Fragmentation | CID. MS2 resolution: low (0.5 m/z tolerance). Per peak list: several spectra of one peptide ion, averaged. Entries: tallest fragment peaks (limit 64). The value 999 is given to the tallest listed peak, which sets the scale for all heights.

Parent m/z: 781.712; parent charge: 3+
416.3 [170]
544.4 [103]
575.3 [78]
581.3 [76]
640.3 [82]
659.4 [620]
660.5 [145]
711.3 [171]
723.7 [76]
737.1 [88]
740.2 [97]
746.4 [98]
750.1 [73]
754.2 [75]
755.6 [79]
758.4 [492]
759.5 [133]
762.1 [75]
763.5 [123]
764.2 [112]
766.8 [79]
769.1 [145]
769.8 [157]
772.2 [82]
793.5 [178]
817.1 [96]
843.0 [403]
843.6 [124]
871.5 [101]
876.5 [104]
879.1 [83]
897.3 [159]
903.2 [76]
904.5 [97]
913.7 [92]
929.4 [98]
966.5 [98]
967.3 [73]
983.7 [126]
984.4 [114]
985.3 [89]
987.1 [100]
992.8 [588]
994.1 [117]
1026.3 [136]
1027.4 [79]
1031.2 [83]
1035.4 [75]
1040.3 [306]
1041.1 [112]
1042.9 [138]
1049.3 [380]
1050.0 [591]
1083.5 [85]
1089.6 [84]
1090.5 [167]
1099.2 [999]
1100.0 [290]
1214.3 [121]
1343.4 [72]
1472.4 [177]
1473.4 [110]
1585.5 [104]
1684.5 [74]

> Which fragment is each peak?
416.3  y4
544.4  y5
640.3  b5
659.4  y6 or y12++
711.3  b6
723.7  y13++
737.1  b12++
758.4  y7
759.5  y7 M+1
793.5  b13++
817.1  y14++
843.0  b14++
871.5  y8
897.3  b7
966.5  y17++
992.8  b17++
1026.3  b8
1027.4  b8 M+1
1040.3  y18++
1049.3  b18++
1083.5  b9
1090.5  y19++
1099.2  b19++
1214.3  b10
1343.4  b11
1472.4  b12
1473.4  b12 M+1
1585.5  b13
1684.5  b14

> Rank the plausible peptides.
- YTFLDAWEGMEELVDQGLVK (confidence 0.99)

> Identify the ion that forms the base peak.
The annotation at m/z 1099.2 is b19++, which stands for the first 19 residues (YTFLDAWEGMEELVDQGLV), charge 2+.

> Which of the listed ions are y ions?
y4, y5, y7, y8, y13, y14, y17, y18 and y19.